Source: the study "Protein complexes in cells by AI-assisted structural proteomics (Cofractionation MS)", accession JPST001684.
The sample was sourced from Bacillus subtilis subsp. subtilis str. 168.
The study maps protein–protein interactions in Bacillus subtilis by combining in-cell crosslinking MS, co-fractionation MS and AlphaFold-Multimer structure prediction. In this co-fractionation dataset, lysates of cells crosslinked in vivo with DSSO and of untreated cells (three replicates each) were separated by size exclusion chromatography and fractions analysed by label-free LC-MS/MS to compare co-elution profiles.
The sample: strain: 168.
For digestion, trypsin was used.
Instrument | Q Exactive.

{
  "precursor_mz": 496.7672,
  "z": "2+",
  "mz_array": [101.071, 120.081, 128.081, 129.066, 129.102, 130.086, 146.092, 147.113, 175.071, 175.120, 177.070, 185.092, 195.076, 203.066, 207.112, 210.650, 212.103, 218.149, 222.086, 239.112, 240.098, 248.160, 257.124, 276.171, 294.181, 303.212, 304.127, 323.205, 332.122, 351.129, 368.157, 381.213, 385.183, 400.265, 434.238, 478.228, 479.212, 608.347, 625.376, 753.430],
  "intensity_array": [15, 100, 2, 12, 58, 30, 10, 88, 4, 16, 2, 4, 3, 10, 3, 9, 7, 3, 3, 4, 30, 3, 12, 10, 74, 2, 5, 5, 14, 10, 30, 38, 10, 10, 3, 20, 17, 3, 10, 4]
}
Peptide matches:
1. (pyro)-QQQQPPKR (prob. 0.99)
Modifications: cyclisation to pyroglutamate on the N-terminus; Precursor error: -0.1 ppm; Intensity explained: 20%; Bond coverage: 5 of 7; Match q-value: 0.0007; From protein: Flagellar motor switch phosphatase FliY (fliY, P24073); Species: Bacillus subtilis
Assigned peaks:
| m/z | ion |
|---|---|
| 240.098 | b2 |
| 368.157 | b3 |
| 175.120 | y1 |
| 101.071 | imm. Q |
| 625.376 | y5 |
| 400.265 | y3 |
| 351.129 | b3-NH3 |
| 212.103 | a2 |
| 753.430 | y6 |
| 222.086 | b2-H2O |
| 608.347 | y5-NH3 |
| 303.212 | y2 |